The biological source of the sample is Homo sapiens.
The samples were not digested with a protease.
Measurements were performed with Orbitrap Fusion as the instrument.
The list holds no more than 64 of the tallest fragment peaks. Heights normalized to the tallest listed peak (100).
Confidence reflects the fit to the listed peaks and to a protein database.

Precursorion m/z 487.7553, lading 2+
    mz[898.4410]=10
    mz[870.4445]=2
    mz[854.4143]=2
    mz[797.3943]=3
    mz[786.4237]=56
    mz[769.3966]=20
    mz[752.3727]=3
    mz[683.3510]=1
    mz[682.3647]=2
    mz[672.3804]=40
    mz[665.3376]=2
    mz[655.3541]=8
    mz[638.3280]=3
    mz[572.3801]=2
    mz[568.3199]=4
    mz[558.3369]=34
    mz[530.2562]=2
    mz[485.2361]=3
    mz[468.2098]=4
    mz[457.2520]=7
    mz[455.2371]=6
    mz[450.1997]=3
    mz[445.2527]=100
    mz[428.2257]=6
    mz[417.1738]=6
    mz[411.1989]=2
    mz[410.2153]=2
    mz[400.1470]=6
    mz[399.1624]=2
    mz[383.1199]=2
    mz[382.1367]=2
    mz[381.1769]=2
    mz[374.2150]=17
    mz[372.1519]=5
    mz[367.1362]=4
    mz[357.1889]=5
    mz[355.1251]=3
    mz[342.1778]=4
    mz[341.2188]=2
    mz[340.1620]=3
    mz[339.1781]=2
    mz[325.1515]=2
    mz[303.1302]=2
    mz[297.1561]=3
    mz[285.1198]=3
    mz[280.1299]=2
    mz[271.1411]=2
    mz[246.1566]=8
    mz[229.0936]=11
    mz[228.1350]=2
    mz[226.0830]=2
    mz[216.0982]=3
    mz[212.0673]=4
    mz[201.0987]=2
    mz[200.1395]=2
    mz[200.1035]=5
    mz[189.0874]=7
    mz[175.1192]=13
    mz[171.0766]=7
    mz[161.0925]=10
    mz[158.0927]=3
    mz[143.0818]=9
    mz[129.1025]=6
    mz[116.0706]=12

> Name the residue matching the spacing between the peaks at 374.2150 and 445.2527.
Gap 71.0377: alanine (A), residue mass 71.0371.

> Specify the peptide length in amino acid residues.
Length: 9 residues.

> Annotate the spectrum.
175.1192 [y1+], 246.1566 [y2+], 374.2150 [y3+], 445.2527 [y4+], 558.3369 [y5+], 672.3804 [y6+], 786.4237 [y7+], 189.0874 [b2+], 303.1302 [b3+], 417.1738 [b4+], 530.2562 [b5+], 158.0927 [y1-NH3+], 357.1889 [y3-NH3+], 428.2257 [y4-NH3+], 655.3541 [y6-NH3+], 769.3966 [y7-NH3+], 870.4445 [y8-NH3+], 171.0766 [b2-H2O+], 285.1198 [b3-H2O+], 399.1624 [b4-H2O+], 400.1470 [b4-NH3+], 161.0925 [a2+], 200.1035 [int AQ], 200.1395 [int NI-CO], 201.0987 [int NN-CO], 216.0982 [int TN], 228.1350 [int NI], 229.0936 [int NN], 271.1411 [int AQA], 342.1778 [int NNI]

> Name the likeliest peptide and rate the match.
STNNIAQAR
ID confidence: confident, 99%

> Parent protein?
Guanine nucleotide-binding protein G(I)/G(S)/G(O) subunit gamma-12 (GNG12, Q9UBI6), residues 7 to 15.

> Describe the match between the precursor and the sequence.
Since the calculated m/z is 487.7543, the error works out to +2.0 ppm.